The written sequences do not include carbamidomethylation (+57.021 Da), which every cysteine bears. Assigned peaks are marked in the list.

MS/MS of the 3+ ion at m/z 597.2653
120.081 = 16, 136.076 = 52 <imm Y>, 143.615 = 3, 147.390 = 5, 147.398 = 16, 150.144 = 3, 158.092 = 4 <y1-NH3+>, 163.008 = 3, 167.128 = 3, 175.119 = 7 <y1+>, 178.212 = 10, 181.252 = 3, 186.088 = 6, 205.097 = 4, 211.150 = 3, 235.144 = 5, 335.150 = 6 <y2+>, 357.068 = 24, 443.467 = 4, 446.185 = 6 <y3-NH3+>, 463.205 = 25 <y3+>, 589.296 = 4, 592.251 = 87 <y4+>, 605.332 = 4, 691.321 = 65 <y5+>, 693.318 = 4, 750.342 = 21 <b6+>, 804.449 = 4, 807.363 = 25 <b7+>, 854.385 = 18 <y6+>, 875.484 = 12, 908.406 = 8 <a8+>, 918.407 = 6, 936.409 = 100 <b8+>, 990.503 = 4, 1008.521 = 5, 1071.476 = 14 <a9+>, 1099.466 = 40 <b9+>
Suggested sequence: YRDSIDGEYVEQCR
ID confidence: secure
Calculated monoisotopic mass: 1788.7737 Da | Intensity explained: 76% | Stretches of unproven order: Y1-D6

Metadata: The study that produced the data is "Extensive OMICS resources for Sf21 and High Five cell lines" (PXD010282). Species in the dataset: Spodoptera frugiperda and Trichoplusia ni. Recorded for this sample: strain: High Five; material: cells; extract: tryptic peptides, high pH reversed-phase prefractionated; method: MaxQuant Andromeda peak list, HCD FTMS. Digest: trypsin. Fragments with a clear isotope pattern were recalculated as singly charged ions.